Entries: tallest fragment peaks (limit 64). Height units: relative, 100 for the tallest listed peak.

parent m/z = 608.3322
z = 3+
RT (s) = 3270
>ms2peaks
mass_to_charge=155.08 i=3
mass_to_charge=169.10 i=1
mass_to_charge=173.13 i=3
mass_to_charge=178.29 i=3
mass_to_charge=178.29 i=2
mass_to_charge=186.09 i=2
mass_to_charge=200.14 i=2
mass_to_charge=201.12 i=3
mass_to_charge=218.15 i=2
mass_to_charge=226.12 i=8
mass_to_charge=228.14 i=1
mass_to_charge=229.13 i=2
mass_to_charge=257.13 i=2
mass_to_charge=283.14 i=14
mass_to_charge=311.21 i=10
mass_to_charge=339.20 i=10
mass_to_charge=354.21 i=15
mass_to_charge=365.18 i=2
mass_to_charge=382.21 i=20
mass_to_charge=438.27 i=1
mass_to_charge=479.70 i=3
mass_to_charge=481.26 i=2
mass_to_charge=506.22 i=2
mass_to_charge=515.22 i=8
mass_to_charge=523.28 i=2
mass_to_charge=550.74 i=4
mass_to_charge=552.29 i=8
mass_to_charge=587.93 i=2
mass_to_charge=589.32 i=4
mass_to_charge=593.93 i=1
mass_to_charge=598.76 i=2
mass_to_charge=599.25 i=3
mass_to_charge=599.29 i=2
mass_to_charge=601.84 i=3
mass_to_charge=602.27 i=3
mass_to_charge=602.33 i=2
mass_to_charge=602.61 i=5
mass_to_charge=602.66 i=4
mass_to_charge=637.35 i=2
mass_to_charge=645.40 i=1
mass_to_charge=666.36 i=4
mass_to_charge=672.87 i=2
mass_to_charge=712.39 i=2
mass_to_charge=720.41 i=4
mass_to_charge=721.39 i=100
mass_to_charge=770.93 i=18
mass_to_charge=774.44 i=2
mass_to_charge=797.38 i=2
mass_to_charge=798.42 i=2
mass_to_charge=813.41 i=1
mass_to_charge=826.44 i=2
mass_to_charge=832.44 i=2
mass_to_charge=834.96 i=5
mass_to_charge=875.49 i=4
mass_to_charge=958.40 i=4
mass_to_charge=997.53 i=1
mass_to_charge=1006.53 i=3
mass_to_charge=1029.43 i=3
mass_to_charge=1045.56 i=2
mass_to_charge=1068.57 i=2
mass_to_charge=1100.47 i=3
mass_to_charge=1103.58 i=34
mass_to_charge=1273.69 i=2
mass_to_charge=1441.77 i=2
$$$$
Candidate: GPQVPAGLPMTEEQLKK 0.99
Mods: none
Molecular formula: C80H135N21O25S
Calculated monoisotopic mass: 1821.9659 Da
Source protein: Ribosomal RNA small subunit methyltransferase H (rsmH, P60391)
Observed mass: 1821.975 Da
Peak identities: 645.40 -> y5, 774.44 -> y6, 875.49 -> y7, 1006.53 -> y8, 1103.58 -> y9, 552.29 -> y9++, 1273.69 -> y11, 637.35 -> y11++, 672.87 -> y12++, 1441.77 -> y13, 721.39 -> y13++, 770.93 -> y14++, 834.96 -> y15++, 589.32 -> y16+++, 155.08 -> b2, 283.14 -> b3, 382.21 -> b4, 720.41 -> b8, 712.39 -> y13-H2O++, 826.44 -> y15-NH3++, 365.18 -> b4-NH3, 354.21 -> a4, 602.33 -> p-H2O+++, 602.66 -> p-NH3+++, 169.10 -> internal-PA, 200.14 -> internal-QV-CO, 226.12 -> internal-PQ, 228.14 -> internal-QV, 339.20 -> internal-PAGL

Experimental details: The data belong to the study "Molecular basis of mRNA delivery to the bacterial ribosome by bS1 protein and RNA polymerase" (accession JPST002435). The specimen is from Escherichia coli. Experimental condition: fraction: peptide SEC fraction 10. Protein cleavage by trypsin. The mass spectrometer used was Orbitrap Fusion Lumos, with HCD as the fragmentation method.